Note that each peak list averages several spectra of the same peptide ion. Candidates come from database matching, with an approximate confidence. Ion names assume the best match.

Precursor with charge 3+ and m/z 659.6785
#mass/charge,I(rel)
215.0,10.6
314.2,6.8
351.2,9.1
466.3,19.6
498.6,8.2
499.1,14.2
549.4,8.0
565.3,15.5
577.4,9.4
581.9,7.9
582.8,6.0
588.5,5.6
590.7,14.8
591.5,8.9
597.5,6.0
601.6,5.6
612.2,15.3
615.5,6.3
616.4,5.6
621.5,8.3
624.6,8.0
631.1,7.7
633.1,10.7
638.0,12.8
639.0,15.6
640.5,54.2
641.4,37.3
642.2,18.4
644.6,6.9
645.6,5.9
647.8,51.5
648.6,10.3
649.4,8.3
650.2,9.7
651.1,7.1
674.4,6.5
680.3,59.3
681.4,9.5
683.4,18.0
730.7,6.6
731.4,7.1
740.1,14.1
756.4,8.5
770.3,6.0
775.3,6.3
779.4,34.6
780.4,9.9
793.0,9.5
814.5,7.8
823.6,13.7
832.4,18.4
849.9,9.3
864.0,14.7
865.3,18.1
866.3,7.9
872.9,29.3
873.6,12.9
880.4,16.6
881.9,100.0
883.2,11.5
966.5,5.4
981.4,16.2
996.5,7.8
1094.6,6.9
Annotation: {"y3": 351.2, "y4": 466.3, "y5": 565.3, "y6": 680.3, "y7": 779.4, "y8": 880.4, "y9": 981.4, "y10": 1094.6, "y12^2+": 647.8, "y14^2+": 740.1, "y15^2+": 775.3, "y16^2+": 832.4, "y17^2+": 881.9, "b3": 314.2, "b6": 612.2, "b8": 770.3, "b10": 996.5, "b11^2+": 549.4, "b15^2+": 756.4, "y12-H2O^2+": 639.0, "y13-H2O^2+": 674.4, "y16-H2O^2+": 823.6, "b13-H2O^2+": 640.5, "b7 or y13^2+": 683.4, "y6 isotope": 681.4, "y7 isotope": 780.4}
Matches:
* DVVNALASILTTVDVDGM(+15.99)K - 99%
Elemental formula: C84H145N21O31S
Theoretical neutral mass: 1976.0136 Da
Cleavages seen: 15 of 18
Protein: NADPH--cytochrome P450 reductase (ccr1, P36587)
Order taken from the database: D1-V2, G17-K19

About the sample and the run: The sample material stems from Schizosaccharomyces pombe. The experiment used CID for fragmentation. Fragment tolerance: 0.5 m/z.